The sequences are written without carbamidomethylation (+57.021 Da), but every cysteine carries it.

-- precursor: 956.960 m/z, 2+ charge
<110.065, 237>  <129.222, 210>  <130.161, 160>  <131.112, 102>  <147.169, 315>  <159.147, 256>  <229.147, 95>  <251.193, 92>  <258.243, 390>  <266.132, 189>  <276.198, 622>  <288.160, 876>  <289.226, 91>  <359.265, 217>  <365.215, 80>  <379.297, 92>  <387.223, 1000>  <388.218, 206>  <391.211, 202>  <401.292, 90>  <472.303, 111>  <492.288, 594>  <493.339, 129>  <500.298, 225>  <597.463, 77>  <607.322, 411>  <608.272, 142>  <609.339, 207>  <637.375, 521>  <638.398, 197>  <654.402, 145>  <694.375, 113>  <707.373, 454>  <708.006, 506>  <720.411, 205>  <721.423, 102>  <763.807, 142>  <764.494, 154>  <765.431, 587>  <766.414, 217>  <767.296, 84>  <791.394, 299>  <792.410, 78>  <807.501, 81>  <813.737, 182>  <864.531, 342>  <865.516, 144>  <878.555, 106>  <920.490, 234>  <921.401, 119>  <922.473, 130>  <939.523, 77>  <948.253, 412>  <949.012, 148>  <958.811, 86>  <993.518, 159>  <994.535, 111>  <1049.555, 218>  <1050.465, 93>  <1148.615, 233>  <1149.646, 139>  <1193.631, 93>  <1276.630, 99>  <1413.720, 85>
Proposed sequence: SAEVIHQVEEALDTDEK
Probability: 60%
Assigned peaks: 791.394 -> y(7)+; 993.518 -> b(9)+

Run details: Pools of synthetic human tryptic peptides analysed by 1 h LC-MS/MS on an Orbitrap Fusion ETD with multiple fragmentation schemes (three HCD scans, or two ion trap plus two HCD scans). Experimental condition: run type: standard. The data were collected using HCD fragmentation. Sample: chemically synthesised peptides.